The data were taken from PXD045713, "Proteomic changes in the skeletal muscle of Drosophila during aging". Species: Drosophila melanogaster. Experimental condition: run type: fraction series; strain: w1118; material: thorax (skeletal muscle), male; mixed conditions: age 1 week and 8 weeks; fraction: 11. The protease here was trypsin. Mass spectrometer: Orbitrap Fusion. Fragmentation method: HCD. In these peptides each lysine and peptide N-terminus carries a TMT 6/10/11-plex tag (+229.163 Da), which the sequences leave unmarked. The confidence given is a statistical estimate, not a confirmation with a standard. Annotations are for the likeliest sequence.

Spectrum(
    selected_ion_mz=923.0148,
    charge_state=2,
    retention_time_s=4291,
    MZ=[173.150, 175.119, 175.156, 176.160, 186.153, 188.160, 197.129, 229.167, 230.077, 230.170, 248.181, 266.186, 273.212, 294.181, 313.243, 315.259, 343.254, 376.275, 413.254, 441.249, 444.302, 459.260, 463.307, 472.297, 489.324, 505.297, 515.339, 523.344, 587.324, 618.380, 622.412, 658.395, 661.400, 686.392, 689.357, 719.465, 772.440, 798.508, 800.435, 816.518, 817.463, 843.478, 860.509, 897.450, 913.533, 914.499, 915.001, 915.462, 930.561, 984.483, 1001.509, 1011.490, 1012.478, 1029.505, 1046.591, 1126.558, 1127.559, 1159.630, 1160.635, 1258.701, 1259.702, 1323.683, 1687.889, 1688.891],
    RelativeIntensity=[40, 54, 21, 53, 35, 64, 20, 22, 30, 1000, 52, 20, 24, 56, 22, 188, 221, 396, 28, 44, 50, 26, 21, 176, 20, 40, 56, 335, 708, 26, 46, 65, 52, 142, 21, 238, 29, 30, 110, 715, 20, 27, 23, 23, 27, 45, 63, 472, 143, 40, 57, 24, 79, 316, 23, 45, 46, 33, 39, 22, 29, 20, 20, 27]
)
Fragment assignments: 376.275 y1 +K; 523.344 y2 +F; 622.412 y3 +V; 719.465 y4 +P; 816.518 y5 +P; 930.561 y6 +N; 1159.630 y8 +ND; 1258.701 y9 +V; 343.254 b1 +I; 472.297 b2 +E; 587.324 b3 +D; 686.392 b4 +V; 800.435 b5 +N; 915.462 b6 +D; 1029.505 b7 +N; 1126.558 b8 +P; 913.533 y6-NH3; 897.450 b6-H2O; 1011.490 b7-H2O; 1012.478 b7-NH3; 315.259 a1; 444.302 a2; 658.395 a4; 772.440 a5; 1001.509 a7; 914.499 precursor-NH3^2; 197.129 internal PV; 230.077 internal ND; 294.181 internal PPV; 441.249 internal PPVF; 230.170 whole tag; 915.001 precursor-NH3^2 iso1; 1127.559 b8 iso1; 1160.635 y8 iso1; 1259.702 y9 iso1
Leading candidate: IEDVNDNPPVFK (99%)
Formula: C78[13C]8H135N17[15N]2O25
Monoisotopic mass: 1844.0086 Da
Backbone bonds with an ion: 11 of 11
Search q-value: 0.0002
Protein: DE-cadherin (shg, Q24298)
Measured neutral mass: 1844.015 Da